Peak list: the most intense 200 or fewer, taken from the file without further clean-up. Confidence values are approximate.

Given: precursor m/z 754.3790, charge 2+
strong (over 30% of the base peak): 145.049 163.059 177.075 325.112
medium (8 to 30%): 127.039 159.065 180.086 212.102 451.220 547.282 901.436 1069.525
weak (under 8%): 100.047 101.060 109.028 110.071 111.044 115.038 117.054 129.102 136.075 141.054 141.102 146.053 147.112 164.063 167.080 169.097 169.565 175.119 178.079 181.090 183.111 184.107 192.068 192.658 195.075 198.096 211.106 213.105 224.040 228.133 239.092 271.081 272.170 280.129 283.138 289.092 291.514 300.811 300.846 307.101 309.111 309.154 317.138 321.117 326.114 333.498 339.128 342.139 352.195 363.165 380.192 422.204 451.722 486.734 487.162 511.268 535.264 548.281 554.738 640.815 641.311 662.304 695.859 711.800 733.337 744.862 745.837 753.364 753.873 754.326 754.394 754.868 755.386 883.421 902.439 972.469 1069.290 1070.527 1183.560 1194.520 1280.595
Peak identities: [(175.12, "y1"), (211.11, "b2-NH3"), (228.13, "b2"), (272.17, "y2"), (422.20, "b4-NH3"), (451.22, "y9 2+"), (451.72, "y9 2+ iso1"), (486.73, "y10 2+"), (535.26, "y11 2+"), (547.28, "y5"), (548.28, "y5 iso1"), (640.82, "y13 2+"), (641.31, "y13 2+ iso1"), (662.30, "y6"), (733.34, "y7"), (883.42, "y9-H2O"), (901.44, "y9"), (902.44, "y9 iso1"), (972.47, "y10"), (1069.53, "y11"), (1070.53, "y11 iso1"), (1183.56, "y12"), (1280.60, "y13")]
Leading candidate: LNPNPAPAAN[Deamidated]SSTPR
Conf.: high
Mods: deamidation on N10; Monoisotopic mass: 1506.7427 Da; Precursor mass error: +0.5 ppm; Intensity explained: 17%; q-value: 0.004; Neutral mass: 1506.743 Da; Stretches of unproven order: L1-N2, P7-A8, S11-T13

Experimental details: The proteins had been digested by trypsin. The mass spectrometer was Q Exactive HF.